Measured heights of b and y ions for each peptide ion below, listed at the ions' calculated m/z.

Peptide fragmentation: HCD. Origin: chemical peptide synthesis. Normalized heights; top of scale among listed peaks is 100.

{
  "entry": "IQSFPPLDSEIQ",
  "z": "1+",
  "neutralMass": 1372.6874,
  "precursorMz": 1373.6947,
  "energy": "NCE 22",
  "mzs": [783.440, 801.399, 898.467, 985.499, 1045.520, 1114.542, 1132.552, 1227.626, 1260.611],
  "intensities": [6, 2, 100, 3, 10, 13, 14, 25, 1],
  "label": ["b(7)", "y(7)", "b(8)", "b(9)", "y(9)", "b(10)", "y(10)", "b(11)", "y(11)"]
}

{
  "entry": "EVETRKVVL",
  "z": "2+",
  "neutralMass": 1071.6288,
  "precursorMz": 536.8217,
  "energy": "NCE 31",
  "mzs": [132.102, 229.118, 231.170, 421.740, 422.766, 471.274, 472.300, 715.482, 743.405, 842.473, 844.525, 941.541],
  "intensities": [14, 20, 39, 38, 21, 27, 14, 33, 26, 49, 100, 12],
  "label": ["y(1)", "b(2)", "y(2)", "b(7) 2+", "y(7) 2+", "b(8) 2+", "y(8) 2+", "y(6)", "b(6)", "b(7)", "y(7)", "b(8)"]
}

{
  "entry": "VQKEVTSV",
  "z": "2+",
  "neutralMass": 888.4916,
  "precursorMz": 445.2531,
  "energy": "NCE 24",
  "mzs": [118.086, 205.118, 228.134, 306.166, 343.198, 356.229, 386.714, 395.719, 405.234, 485.272, 534.277, 584.340, 662.372, 685.388, 772.420, 790.430],
  "intensities": [23, 56, 45, 14, 4, 2, 22, 14, 2, 8, 4, 18, 100, 33, 30, 47],
  "label": ["y(1)", "y(2)", "b(2)", "y(3)", "b(6) 2+", "b(3)", "b(7) 2+", "y(7) 2+", "y(4)", "b(4)", "y(5)", "b(5)", "y(6)", "b(6)", "b(7)", "y(7)"]
}

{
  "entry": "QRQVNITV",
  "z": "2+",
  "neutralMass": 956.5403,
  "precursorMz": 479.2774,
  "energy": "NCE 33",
  "mzs": [118.086, 219.134, 256.651, 285.167, 313.672, 370.214, 413.226, 420.738, 512.294, 626.337, 739.421, 840.469],
  "intensities": [12, 45, 2, 5, 27, 6, 8, 6, 24, 100, 42, 8],
  "label": ["y(1)", "y(2)", "b(4) 2+", "b(2)", "b(5) 2+", "b(6) 2+", "b(3)", "b(7) 2+", "b(4)", "b(5)", "b(6)", "b(7)"]
}

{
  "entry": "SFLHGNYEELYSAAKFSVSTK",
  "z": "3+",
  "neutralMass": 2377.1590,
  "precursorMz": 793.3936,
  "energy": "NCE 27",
  "mzs": [147.113, 235.108, 243.129, 248.160, 335.193, 348.192, 434.261, 469.769, 485.251, 513.285, 521.293, 539.235, 542.272, 594.817, 595.777, 651.359, 656.315, 668.361, 677.309, 715.880, 720.825, 780.401, 796.456, 819.378, 867.493, 918.954, 929.444, 938.531, 947.465, 948.421, 972.960, 1015.995, 1022.494, 1025.563, 1066.010, 1072.537, 1077.464, 1188.626, 1190.548, 1301.710, 1582.717],
  "intensities": [25, 29, 8, 8, 17, 8, 12, 12, 29, 21, 12, 21, 8, 25, 12, 8, 8, 33, 12, 8, 8, 8, 21, 8, 38, 8, 12, 29, 100, 12, 8, 83, 8, 58, 4, 25, 63, 38, 50, 8, 8],
  "label": ["y(1)", "b(2)", "b(4) 2+", "y(2)", "y(3)", "b(3)", "y(4)", "y(9) 2+", "b(4)", "y(10) 2+", "y(5)", "b(9) 2+", "b(5)", "y(11) 2+", "b(10) 2+", "y(12) 2+", "b(6)", "y(6)", "b(11) 2+", "y(13) 2+", "b(12) 2+", "y(14) 2+", "y(7)", "b(7)", "y(8)", "y(16) 2+", "b(16) 2+", "y(9)", "y(17) 2+", "b(8)", "b(17) 2+", "y(18) 2+", "b(18) 2+", "y(10)", "b(19) 2+", "y(19) 2+", "b(9)", "y(11)", "b(10)", "y(12)", "b(14)"]
}

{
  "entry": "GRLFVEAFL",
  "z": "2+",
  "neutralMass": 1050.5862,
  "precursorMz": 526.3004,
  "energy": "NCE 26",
  "mzs": [132.102, 279.170, 350.207, 351.700, 387.219, 460.753, 474.282, 573.351, 702.393, 773.430, 920.499],
  "intensities": [21, 31, 2, 3, 17, 5, 2, 7, 24, 100, 46],
  "label": ["y(1)", "y(2)", "y(3)", "b(6) 2+", "b(7) 2+", "b(8) 2+", "b(4)", "b(5)", "b(6)", "b(7)", "b(8)"]
}

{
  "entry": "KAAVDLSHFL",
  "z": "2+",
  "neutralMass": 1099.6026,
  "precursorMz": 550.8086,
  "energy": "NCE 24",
  "mzs": [132.102, 200.139, 271.176, 279.170, 370.245, 411.727, 416.229, 485.261, 503.261, 598.356, 616.345, 685.388, 731.372, 822.447, 830.441, 901.478, 969.515, 972.515],
  "intensities": [2, 7, 4, 28, 8, 59, 7, 100, 7, 5, 9, 8, 15, 34, 9, 22, 1, 30],
  "label": ["y(1)", "b(2)", "b(3)", "y(2)", "b(4)", "b(8) 2+", "y(3)", "b(9) 2+", "y(4)", "b(6)", "y(5)", "b(7)", "y(6)", "b(8)", "y(7)", "y(8)", "b(9)", "y(9)"]
}

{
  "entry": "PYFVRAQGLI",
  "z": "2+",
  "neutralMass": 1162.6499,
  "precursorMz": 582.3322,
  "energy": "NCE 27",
  "mzs": [132.102, 245.186, 261.123, 302.207, 408.192, 431.732, 460.243, 516.785, 657.404, 663.361, 734.398, 756.473, 862.457, 903.541, 919.478, 1032.562, 1066.604],
  "intensities": [12, 6, 40, 1, 12, 8, 27, 23, 14, 6, 4, 22, 13, 100, 28, 21, 46],
  "label": ["y(1)", "y(2)", "b(2)", "y(3)", "b(3)", "b(7) 2+", "b(8) 2+", "b(9) 2+", "y(6)", "b(5)", "b(6)", "y(7)", "b(7)", "y(8)", "b(8)", "b(9)", "y(9)"]
}